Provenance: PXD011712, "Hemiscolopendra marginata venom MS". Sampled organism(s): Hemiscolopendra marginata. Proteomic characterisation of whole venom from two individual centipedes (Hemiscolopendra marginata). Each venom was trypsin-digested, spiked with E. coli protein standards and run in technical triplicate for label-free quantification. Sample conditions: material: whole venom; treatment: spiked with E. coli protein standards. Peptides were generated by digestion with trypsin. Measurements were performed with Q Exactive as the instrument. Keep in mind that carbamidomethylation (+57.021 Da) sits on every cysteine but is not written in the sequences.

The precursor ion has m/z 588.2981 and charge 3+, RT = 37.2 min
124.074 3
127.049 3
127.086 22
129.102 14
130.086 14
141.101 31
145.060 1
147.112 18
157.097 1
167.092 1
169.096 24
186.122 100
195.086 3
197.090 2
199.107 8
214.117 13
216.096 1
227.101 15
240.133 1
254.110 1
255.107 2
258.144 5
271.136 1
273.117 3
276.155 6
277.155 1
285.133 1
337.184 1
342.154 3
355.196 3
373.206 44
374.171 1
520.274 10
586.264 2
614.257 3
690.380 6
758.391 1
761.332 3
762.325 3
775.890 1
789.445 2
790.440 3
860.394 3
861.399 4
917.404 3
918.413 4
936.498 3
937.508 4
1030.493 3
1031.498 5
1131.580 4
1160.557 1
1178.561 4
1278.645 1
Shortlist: {"NVGSQFGHFVGIFPEK": "90%"}
Modifications: none
Chemical formula: C83H119N21O22
Calculated monoisotopic mass: 1761.8839 Da
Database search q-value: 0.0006
Observed mass: 1761.872 Da
Stretches of unproven order: N1-V2, S4-F9, G11-I12
Peak annotations: 127.05: GS-H2O internal; 129.10: y1-H2O; 130.09: y1-NH3; 145.06: GS internal; 147.11: y1; 157.10: VG internal; 167.09: GH-CO internal; 186.12: a2; 195.09: GH internal; 197.09: b2-NH3; 199.11: PE-CO internal; 214.12: b2; 216.10: SQ internal; 227.10: PE internal; 254.11: b3-NH3; 255.11: GSQ-H2O internal; 258.14: y2-H2O; 271.14: b3; 273.12: GSQ internal; 276.16: y2; 285.13: HF internal; 342.15: FGH internal; 355.20: y3-H2O; 373.21: y3; 374.17: FPE internal; 520.27: y4; 690.38: y6; 789.45: y7